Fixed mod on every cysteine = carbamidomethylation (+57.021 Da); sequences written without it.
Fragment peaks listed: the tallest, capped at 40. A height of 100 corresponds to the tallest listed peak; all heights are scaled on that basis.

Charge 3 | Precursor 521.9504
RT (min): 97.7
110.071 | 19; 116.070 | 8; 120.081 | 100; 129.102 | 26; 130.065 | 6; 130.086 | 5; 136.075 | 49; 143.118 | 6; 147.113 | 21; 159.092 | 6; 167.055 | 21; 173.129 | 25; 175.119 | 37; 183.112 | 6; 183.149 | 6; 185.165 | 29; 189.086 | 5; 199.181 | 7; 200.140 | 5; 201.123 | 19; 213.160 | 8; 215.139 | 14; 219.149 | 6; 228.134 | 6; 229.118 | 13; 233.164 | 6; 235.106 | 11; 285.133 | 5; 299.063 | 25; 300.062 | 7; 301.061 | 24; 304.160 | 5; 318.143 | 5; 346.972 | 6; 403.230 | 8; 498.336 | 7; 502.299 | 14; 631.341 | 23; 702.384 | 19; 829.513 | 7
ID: STFVLSNLAEVVER
Probability: 99%
Close rivals: nothing close
Modified residues: none | Chemical formula: C69H114N18O23 | Calculated mass: 1562.8304 Da | Explained intensity: 35% | Bonds covered: 7 of 13 | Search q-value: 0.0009 | From protein: F-box only protein 22 (FBXO22, Q8NEZ5) | Location: 19-32 | Organism: Homo sapiens | Residues the ladder does not order: S1-T2, F3-L8
Labelled peaks:
imm. F	120.081
y1	175.119
b2	189.086
y2	304.160
b3-H2O	318.143
y3	403.230
y4	502.299
y5	631.341
y6	702.384

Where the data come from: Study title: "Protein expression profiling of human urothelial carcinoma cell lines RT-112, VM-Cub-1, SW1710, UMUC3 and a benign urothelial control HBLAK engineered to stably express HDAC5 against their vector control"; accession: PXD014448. Species: Homo sapiens. Experimental condition: strain: RT-112; material: cultured cells; genotype: empty vector control; health: urothelial carcinoma; medium: DMEM GlutaMAX with 10% fetal calf serum. The protease here was trypsin. Instrument: Q Exactive; fragmentation: HCD.